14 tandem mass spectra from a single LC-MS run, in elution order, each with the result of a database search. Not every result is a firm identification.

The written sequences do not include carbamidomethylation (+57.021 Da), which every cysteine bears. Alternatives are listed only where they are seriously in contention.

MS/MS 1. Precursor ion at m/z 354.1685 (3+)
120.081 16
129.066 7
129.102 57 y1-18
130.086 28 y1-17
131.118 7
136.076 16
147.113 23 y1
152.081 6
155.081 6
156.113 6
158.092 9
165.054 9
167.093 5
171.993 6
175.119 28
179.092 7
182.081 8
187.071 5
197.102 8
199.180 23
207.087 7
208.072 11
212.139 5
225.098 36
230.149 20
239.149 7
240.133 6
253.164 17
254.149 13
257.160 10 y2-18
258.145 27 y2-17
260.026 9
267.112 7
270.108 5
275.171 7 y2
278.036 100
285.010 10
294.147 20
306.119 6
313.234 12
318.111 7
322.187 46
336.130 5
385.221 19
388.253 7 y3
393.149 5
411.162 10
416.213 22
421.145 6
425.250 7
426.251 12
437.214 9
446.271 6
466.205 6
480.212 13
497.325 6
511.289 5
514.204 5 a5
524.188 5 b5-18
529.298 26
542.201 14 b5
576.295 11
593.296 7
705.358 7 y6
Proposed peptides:
* MSHEGMLQK: 0.90
Chemical formula: C43H73N13O14S2 | Error: -0.4 ppm | Bond coverage: 5 of 8 | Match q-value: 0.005 | Taxon: Proteus mirabilis | Stretches of unproven order: M1-H3, E4-G5

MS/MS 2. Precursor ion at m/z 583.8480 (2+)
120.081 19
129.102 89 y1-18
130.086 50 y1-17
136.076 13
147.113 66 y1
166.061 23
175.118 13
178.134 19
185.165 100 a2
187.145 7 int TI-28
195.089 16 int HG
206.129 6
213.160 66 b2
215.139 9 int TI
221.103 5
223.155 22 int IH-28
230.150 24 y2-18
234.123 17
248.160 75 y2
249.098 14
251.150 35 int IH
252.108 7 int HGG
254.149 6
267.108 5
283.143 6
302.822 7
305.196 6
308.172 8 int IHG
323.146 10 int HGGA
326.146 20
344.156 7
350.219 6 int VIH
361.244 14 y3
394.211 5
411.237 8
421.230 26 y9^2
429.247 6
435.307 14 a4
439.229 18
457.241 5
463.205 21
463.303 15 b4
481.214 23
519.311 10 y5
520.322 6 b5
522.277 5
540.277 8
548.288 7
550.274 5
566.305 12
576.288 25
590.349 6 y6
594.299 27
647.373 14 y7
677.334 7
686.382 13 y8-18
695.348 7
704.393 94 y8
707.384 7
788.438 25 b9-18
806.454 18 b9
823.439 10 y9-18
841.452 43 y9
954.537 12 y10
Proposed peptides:
* LVIHGGAGTITK: 0.99
Chemical formula: C52H91N15O15 | Error: -0.4 ppm | Bond coverage: 9 of 11 | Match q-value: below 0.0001 | Taxon: Proteus mirabilis | Stretches of unproven order: L1-V2, G8-T9

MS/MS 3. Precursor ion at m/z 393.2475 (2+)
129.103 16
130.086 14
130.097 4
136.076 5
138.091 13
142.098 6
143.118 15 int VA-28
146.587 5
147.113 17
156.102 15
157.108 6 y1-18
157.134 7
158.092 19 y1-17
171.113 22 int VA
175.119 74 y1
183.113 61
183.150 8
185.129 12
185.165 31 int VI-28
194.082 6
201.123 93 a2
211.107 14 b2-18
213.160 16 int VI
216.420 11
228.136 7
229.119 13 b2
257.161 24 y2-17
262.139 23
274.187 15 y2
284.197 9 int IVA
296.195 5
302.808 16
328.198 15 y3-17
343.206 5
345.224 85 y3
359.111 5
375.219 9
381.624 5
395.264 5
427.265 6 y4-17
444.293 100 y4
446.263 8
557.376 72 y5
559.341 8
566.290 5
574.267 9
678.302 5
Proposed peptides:
* EVIVAVR: 0.99
Chemical formula: C35H64N10O10 | Error: -0.3 ppm | Bond coverage: 5 of 6 | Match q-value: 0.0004 | Taxon: Proteus mirabilis | Stretches of unproven order: E1-V2

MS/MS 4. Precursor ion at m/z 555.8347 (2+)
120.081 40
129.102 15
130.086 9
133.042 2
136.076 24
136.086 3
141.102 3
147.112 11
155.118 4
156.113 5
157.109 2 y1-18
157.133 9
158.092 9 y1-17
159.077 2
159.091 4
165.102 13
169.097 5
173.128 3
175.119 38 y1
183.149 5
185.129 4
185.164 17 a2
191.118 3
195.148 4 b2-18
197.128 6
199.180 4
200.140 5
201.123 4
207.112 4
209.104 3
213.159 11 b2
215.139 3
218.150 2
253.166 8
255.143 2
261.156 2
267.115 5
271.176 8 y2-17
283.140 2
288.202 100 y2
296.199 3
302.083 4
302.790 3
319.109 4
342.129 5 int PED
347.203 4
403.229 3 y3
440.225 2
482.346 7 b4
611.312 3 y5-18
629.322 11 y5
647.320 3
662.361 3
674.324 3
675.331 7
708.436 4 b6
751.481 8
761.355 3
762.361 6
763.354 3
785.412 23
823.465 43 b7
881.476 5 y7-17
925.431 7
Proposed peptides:
* VLLRPEDLR: 0.99
Chemical formula: C49H87N15O14 | Error: -0.8 ppm | Bond coverage: 5 of 8 | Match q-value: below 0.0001 | Taxon: Proteus mirabilis | Stretches of unproven order: V1-L2, L3-R4, P5-E6

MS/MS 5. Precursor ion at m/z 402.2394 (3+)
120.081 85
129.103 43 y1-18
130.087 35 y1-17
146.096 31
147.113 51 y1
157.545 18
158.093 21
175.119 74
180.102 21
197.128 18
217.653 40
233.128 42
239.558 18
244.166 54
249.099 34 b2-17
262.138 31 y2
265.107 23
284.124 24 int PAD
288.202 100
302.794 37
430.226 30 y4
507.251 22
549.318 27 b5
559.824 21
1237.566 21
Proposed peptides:
* QHVLAILPADK: 0.90
Chemical formula: C55H93N15O15 | Error: -1.0 ppm | Bond coverage: 4 of 10 | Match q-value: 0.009 | Taxon: Proteus mirabilis | Stretches of unproven order: Q1-A5, P8-A9

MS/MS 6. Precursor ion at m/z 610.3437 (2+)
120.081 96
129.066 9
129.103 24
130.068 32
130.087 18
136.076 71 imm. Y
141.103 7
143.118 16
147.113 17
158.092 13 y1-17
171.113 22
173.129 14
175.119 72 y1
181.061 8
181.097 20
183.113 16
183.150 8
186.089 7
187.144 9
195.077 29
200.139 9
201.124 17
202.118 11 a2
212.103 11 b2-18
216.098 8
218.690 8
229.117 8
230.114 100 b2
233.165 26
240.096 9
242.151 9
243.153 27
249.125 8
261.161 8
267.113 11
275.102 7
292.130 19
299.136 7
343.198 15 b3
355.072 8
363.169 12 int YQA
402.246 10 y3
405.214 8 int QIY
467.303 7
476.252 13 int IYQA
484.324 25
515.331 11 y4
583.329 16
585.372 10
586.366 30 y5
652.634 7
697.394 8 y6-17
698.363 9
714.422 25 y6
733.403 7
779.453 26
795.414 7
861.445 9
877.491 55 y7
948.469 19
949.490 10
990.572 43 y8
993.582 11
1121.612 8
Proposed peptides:
* TQIYQAIINR: 0.99
Chemical formula: C54H90N16O16 | Error: +0.6 ppm | Bond coverage: 7 of 9 | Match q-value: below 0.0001 | Taxon: Proteus mirabilis | Stretches of unproven order: T1-Q2, I8-N9
Likely also present: IFEDNSQTIGHTPLVR/3 at m/z 609.65, with b2 261.16, y4 484.32, y5 585.37, y7 779.45, y9 993.58

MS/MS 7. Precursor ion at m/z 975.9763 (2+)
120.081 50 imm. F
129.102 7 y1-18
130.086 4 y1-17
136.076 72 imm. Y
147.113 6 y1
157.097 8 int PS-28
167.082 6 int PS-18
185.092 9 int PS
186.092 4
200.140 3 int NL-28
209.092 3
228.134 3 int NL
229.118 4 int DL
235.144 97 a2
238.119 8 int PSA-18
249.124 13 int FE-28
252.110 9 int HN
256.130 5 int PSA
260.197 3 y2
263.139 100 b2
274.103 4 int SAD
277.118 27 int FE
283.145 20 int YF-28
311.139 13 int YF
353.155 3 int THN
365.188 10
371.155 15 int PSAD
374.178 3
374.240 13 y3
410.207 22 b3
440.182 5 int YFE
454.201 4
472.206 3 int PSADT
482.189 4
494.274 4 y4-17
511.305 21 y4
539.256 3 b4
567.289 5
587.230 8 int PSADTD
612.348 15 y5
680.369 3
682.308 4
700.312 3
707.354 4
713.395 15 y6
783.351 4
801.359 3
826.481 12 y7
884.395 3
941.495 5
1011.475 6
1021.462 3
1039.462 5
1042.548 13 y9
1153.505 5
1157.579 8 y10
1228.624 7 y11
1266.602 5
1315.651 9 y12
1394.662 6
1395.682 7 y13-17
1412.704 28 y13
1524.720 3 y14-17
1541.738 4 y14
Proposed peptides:
* VYFEPSADTDLTTHNLK: 0.99
Chemical formula: C87H131N21O30 | Error: +0.5 ppm | Bond coverage: 14 of 16 | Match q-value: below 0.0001 | Taxon: Proteus mirabilis | Stretches of unproven order: V1-Y2, T9-D10

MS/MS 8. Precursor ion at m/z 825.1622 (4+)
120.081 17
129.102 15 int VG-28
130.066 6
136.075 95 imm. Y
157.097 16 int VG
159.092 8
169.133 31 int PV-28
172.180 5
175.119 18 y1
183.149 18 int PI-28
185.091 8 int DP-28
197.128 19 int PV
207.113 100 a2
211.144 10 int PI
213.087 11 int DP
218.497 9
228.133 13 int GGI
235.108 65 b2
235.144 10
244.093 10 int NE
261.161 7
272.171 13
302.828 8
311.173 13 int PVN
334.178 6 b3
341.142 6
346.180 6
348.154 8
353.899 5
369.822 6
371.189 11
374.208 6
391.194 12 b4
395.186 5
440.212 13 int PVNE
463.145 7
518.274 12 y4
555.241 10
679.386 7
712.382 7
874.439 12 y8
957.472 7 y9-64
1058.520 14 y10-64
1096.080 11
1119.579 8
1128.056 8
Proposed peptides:
* AYVGVDPVNEPIPVRPTAHYTM(+15.99)GGIETNQR: 0.60
* something else: 0.40

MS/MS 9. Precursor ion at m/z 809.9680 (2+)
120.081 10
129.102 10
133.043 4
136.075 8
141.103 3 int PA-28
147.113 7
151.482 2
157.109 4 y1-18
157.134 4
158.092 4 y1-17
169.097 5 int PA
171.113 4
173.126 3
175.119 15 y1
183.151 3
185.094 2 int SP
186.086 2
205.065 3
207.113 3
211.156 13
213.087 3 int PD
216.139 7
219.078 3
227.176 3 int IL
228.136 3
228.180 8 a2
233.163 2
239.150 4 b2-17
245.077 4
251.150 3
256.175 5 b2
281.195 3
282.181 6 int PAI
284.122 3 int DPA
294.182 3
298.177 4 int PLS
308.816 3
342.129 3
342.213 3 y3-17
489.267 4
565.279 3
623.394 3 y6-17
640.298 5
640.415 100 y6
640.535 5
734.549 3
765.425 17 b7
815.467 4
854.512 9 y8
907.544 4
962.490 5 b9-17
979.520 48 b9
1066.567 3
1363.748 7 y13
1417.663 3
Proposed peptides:
* RVPLSPDVDPAILAR: 0.90
Chemical formula: C72H123N21O21 | Error: +0.7 ppm | Bond coverage: 4 of 14 | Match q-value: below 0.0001 | Taxon: Proteus mirabilis | Stretches of unproven order: R1-V2, P3-D7, V8-D9, P10-A14

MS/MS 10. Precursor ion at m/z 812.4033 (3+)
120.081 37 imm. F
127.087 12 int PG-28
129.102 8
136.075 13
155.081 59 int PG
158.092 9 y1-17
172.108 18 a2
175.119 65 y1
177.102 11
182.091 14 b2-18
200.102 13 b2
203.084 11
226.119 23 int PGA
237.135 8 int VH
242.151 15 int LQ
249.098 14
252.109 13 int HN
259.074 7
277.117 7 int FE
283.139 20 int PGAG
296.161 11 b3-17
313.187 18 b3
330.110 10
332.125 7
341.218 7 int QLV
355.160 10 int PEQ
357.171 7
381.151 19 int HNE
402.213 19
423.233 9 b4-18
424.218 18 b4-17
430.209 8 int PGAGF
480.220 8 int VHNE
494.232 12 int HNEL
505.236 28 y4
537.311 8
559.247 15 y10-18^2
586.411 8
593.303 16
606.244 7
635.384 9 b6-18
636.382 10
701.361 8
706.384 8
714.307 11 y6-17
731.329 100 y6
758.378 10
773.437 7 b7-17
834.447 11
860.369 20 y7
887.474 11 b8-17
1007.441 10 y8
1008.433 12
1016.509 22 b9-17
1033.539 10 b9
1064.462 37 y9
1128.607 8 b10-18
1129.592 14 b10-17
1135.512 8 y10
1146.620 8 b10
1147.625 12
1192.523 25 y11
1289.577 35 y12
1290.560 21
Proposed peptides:
* QALQLVHNELPGAGFEPEQSDR: 0.99
Chemical formula: C105H163N31O36 | Error: +0.2 ppm | Bond coverage: 12 of 21 | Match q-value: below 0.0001 | Taxon: Proteus mirabilis | Stretches of unproven order: Q1-A2, Q4-E9, P17-E18, Q19-D21

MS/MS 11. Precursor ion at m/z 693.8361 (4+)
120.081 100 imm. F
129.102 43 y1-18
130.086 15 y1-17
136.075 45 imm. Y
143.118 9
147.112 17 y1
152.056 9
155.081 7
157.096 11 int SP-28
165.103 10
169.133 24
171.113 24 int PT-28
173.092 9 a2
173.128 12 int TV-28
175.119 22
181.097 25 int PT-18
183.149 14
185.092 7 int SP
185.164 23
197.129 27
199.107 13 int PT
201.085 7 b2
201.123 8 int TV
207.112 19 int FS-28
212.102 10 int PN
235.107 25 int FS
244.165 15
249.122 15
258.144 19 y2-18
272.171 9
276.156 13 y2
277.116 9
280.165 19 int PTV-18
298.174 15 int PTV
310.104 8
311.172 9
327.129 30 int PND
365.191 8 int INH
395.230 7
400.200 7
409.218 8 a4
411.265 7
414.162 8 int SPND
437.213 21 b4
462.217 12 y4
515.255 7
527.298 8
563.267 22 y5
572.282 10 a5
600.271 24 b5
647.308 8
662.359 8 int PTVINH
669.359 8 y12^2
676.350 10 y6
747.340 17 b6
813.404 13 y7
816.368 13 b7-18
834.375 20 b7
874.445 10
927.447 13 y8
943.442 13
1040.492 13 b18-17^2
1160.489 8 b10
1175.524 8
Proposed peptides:
* AEVHYFSPNDFQPTVINHITGEEK: 0.99
Chemical formula: C125H182N32O40 | Error: -1.4 ppm | Bond coverage: 14 of 23 | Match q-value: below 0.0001 | Taxon: Proteus mirabilis | Stretches of unproven order: A1-E2, V3-H4, P8-D10, F11-Q12, P13-I16, G21-E22

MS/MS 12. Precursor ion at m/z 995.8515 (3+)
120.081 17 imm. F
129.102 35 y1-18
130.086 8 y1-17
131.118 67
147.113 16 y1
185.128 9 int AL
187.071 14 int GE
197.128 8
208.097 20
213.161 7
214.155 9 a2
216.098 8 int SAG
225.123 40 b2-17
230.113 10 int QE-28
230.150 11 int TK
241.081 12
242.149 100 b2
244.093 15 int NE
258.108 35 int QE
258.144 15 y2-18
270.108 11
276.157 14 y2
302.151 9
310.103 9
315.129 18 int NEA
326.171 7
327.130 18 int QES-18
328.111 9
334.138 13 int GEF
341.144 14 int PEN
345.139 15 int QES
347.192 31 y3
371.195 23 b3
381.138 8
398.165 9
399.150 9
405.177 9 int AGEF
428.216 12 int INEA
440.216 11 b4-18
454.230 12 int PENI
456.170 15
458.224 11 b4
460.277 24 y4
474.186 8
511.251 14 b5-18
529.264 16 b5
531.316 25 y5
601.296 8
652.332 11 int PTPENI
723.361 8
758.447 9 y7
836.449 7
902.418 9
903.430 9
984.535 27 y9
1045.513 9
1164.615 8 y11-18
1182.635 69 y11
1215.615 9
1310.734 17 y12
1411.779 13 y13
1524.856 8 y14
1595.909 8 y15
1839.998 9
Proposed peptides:
* LQESAGEFATINEALTKPTPENIALAEK: 0.99
Chemical formula: C131H213N33O46 | Error: -0.5 ppm | Bond coverage: 16 of 27 | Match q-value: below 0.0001 | Taxon: Proteus mirabilis | Stretches of unproven order: L1-Q2, G6-E13, P18-T19, P20-E21, N22-I23

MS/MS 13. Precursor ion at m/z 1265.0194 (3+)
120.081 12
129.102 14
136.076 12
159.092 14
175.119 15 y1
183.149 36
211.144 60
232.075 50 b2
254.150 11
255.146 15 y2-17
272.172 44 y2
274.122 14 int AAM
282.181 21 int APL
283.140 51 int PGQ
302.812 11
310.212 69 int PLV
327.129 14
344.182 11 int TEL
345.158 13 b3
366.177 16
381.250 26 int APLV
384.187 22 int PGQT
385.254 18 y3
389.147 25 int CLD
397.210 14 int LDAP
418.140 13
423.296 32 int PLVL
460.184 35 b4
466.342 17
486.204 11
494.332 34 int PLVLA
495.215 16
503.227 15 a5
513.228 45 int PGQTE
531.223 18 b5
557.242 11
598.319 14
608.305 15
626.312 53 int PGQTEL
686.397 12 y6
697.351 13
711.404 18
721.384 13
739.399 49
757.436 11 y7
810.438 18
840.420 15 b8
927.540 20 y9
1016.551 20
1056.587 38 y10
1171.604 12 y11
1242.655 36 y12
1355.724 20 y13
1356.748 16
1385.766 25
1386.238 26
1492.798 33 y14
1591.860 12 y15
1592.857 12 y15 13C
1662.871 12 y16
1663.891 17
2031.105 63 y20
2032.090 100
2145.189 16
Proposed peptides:
* ACLDAPLVLAPGQTELLPTGLAVHIADEGLAAMVLPR: 0.99
Chemical formula: C169H282N44O50S2 | Error: +1.2 ppm | Bond coverage: 19 of 36 | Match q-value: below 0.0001 | Taxon: Proteus mirabilis | Stretches of unproven order: A1-C2, P6-V8, L9-L17, P18-L21, G29-L30, A32-V34

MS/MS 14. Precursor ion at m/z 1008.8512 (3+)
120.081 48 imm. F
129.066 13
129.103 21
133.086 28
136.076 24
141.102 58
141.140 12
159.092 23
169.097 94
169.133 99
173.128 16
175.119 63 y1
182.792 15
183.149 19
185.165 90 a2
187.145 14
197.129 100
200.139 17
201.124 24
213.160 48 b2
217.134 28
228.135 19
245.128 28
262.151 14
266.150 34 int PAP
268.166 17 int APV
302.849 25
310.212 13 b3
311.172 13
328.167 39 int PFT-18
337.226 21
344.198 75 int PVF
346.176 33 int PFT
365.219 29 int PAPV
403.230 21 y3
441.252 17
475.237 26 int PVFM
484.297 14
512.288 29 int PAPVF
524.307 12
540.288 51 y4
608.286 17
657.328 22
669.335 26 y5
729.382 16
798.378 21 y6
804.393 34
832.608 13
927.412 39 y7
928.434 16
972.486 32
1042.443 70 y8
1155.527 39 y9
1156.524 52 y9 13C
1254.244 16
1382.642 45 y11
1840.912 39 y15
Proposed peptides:
* VIPAPVFMSLEPFTINLIDEEEHLDR: 0.90
Chemical formula: C138H214N32O42S | Error: +0.1 ppm | Bond coverage: 12 of 25 | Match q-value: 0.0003 | Taxon: Proteus mirabilis | Stretches of unproven order: V1-I2, A4-E11, P12-I15, N16-L17, L24-D25

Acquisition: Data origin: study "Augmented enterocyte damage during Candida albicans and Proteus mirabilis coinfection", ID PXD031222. Species listed for the study: Candida albicans and Proteus mirabilis HI4320. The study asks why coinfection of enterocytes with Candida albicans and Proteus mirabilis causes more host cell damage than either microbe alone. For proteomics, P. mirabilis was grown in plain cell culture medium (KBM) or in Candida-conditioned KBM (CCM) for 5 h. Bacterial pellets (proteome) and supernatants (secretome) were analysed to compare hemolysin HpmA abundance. The sample: strain: HI4320; medium: KBM cell culture medium; treatment: none (unconditioned medium); time: 5 h. Peptides were generated by digestion with trypsin. Data were collected on Q Exactive HF.